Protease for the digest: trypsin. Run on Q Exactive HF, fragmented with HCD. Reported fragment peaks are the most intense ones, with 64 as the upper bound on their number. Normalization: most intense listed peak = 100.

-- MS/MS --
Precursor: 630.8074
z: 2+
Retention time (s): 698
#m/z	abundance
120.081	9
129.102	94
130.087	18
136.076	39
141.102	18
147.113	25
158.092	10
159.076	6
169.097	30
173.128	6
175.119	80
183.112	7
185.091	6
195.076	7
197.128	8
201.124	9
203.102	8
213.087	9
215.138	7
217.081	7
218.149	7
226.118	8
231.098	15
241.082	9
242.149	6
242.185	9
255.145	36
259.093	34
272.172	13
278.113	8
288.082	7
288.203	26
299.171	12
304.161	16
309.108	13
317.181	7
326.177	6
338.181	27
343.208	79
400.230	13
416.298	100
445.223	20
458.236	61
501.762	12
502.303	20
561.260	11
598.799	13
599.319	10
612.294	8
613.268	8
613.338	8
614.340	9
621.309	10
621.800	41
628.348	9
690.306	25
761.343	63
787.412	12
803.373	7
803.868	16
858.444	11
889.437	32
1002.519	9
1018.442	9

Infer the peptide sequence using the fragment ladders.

Precursor at m/z 630.8074 and 2+, hence neutral mass 1259.600 Da.

The y-ion series, read from the C-terminus, with a start of 19.018 (water plus a proton):
y1 175.119: +156.101 = R
y2 304.161: +129.042 = E
y4 561.260: +257.099 = a mass that would fit A + W, or E + Q
y5 690.306: +129.046 = E
y6 761.343: +71.037 = A
y7 889.437: +128.094 = K
y8 1002.519: +113.082 = L/I
MH+ - last y ion: 258.09 = perhaps E + E

Together the steps give (258.09 Da)LKAE(257.099 Da)ER, with each open stretch written as its mass. Leu and Ile weigh the same, so both are written L.

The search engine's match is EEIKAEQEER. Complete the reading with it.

258.09: EE, 258.085 by calculation
257.099: QE, 257.101 by calculation
The peptide's calculated mass is 1259.599 Da.

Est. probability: 99%
Labelled peaks: y1-NH3 (158.092) | y1 (175.119) | a2 (231.098) | b2-H2O (241.082) | b2 (259.093) | y2 (304.161) | y7^2 (445.223) | y8^2 (501.762) | y4 (561.260) | precursor-H2O^2 (621.800) | y5 (690.306) | y6 (761.343) | y7 (889.437) | y8 (1002.519)